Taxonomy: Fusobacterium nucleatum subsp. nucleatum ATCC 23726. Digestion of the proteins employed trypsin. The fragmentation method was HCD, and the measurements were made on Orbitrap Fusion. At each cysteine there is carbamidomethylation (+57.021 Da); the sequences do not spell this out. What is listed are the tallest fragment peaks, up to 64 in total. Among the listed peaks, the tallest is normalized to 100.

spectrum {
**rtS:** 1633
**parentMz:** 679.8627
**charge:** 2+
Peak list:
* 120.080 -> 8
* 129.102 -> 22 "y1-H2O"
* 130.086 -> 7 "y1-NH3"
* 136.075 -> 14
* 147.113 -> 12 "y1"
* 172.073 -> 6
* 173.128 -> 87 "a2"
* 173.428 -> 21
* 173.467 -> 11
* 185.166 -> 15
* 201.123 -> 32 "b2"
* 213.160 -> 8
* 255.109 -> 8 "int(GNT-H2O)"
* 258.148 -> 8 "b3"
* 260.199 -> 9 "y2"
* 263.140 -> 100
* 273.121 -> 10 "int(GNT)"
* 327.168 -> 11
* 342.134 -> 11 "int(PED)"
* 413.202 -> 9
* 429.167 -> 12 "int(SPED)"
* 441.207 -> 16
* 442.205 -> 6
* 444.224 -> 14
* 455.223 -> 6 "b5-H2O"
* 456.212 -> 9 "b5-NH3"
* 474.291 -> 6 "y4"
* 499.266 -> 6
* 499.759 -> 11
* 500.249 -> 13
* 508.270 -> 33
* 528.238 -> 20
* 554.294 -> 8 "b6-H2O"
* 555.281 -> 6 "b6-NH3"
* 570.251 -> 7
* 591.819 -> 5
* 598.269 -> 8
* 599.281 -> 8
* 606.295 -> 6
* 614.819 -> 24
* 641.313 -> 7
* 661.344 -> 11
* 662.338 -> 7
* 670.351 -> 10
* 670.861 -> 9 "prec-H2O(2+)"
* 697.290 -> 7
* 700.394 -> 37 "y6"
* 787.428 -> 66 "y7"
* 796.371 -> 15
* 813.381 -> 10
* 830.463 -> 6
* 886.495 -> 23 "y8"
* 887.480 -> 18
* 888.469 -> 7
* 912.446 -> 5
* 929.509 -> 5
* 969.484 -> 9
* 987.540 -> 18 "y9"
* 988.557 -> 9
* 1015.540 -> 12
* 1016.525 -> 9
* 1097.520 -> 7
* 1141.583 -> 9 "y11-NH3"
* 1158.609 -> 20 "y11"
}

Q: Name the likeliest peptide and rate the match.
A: SLGNTVSPEDVIK
Estimated confidence: 0.99

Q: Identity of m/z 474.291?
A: m/z 474.291 is due to y4, that is, the last 4 residues (DVIK), charge 1+.

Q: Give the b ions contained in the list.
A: b2 and b3.